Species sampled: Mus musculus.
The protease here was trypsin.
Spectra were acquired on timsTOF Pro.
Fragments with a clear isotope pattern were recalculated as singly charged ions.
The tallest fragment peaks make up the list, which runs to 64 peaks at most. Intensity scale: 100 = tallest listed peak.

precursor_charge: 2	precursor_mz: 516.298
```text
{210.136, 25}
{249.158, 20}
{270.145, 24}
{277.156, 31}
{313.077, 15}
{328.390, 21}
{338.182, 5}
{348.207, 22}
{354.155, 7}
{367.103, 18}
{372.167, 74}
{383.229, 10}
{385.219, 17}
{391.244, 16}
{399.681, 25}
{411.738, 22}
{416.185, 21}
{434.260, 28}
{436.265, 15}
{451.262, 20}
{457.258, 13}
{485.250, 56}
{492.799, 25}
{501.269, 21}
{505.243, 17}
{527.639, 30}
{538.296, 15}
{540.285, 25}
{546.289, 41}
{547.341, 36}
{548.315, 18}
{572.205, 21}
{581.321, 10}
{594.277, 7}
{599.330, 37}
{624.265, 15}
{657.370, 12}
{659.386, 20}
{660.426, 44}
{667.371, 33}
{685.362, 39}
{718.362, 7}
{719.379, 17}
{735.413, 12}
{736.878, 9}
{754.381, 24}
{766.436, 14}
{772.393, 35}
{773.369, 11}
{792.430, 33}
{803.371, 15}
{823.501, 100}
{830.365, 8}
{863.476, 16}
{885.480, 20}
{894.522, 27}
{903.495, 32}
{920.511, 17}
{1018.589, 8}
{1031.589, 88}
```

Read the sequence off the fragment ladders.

The precursor appears at m/z 516.298 with charge 2+; its neutral mass is 1030.581 Da.

y ladder as read from the C-terminus, with water plus a proton (19.018) as the base:
y? 434.260: +415.242 = a stretch that the mass alone does not identify
y? 547.341: +113.081 = L/I
y? 660.426: +113.085 = L/I
y? 823.501: +163.075 = Y
y? 894.522: +71.021 = A
Delta mass, final y ion to intact peptide (MH+): 137.07 = H

From a start of one proton (1.007), the b ions read from the N-terminal end:
b? 372.167: +371.160 = a stretch that the mass alone does not identify
b? 485.250: +113.083 = L/I
b? 685.362: +200.112 = maybe L/I + S, or T + V; order not shown
b? 772.393: +87.031 = S
b? 885.480: +113.087 = L/I
Subtract the last b ion from the whole peptide (MH+, less water): 128.10 = K

Joining the ladders at b 685.362 and y 434.260: 87.03 = S

The match is the peptide HAYIISSLK. Its calculated mass is 1030.581 Da. The masses do not tell L from I, so that choice is not read from the ladders.

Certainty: 0.99
Marked peaks: {"354.155": "b3-H2O", "372.167": "b3", "434.260": "y4", "457.258": "a4", "485.250": "b4", "547.341": "y5", "657.370": "a6", "660.426": "y6", "685.362": "b6", "754.381": "b7-H2O", "772.393": "b7", "823.501": "y7", "885.480": "b8", "894.522": "y8", "1031.589": "prec"}